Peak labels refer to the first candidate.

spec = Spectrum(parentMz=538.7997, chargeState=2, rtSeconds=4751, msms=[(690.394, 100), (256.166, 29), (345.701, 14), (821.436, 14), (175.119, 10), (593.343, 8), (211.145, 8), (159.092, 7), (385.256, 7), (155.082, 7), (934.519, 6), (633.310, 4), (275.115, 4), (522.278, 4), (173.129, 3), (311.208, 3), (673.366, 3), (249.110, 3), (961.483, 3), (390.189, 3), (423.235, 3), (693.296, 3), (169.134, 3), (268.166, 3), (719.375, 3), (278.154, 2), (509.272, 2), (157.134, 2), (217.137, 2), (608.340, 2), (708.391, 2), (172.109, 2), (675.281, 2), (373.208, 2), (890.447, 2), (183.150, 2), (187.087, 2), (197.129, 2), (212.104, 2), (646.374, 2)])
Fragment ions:
175.119 → y1
423.235 → y3
593.343 → y5
690.394 → y6
345.701 → y6^2
821.436 → y7
934.519 → y8
256.166 → b3
673.366 → y6-NH3
155.082 → internal PG
268.166 → internal PGI
Suggested sequence: AALMPGIFTR - 99%
Mods: none
Theoretical neutral mass: 1075.5848 Da
Matched intensity: 69%
Backbone bonds with an ion: 6 of 9
Measured neutral mass: 1075.585 Da

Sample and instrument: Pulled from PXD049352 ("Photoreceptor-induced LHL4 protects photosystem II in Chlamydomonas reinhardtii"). The sample was sourced from Chlamydomonas reinhardtii. Protease used: trypsin. What were the spectra measured on? Orbitrap Exploris 480.